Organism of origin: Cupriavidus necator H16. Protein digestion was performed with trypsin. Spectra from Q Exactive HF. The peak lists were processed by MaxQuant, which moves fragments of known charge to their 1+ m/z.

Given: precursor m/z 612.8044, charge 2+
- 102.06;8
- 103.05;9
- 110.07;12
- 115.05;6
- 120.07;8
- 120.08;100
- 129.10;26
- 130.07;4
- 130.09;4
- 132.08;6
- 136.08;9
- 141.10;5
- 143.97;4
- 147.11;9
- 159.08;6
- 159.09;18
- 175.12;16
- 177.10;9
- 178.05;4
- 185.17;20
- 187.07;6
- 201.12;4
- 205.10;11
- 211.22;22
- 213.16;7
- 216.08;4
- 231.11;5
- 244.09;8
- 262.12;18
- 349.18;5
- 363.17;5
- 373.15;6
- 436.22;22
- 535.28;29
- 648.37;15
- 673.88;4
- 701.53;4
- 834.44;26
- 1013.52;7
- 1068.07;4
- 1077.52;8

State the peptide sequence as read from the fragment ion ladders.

The 2+ precursor at m/z 612.8044 corresponds to a neutral mass of 1223.594 Da.

y ladder from the C-terminus, baseline water + proton = 19.018:
y1 175.12: +156.10 = R
y3 349.18: +174.06 = tentatively S + S
y4 436.22: +87.04 = S
y5 535.28: +99.06 = V
y6 648.37: +113.09 = L/I
y7 834.44: +186.07 = W
Remaining mass between the last y ion and MH+: 390.16 = a gap of unknown composition

From a start of one proton (1.007), the b ions read from the N-terminal end:
b2 205.10: +204.09 = a gap, perhaps F + G
b3 262.12: +57.02 = G

Joining the ladders at b 262.12 and y 834.44: 129.05 = E

The steps fix [204.09 Da]GEWLVS[174.06 Da]R, where a mass stands for residues that they leave open. I and L are not distinguished.

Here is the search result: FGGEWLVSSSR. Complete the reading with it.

204.09: FG, 204.090 by calculation
174.06: SS, 174.064 by calculation
The peptide's calculated mass is 1223.593 Da.

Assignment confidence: firm
Annotated peaks: 175.12 y1, 349.18 y3, 436.22 y4, 535.28 y5, 648.37 y6, 834.44 y7, 205.10 b2, 262.12 b3, 373.15 b4-H2O, 177.10 a2, 115.05 internal GG, 185.17 internal LV-CO, 187.07 internal GE, 213.16 internal LV, 244.09 internal GGE, 102.06 imm E, 120.08 imm F, 159.09 imm W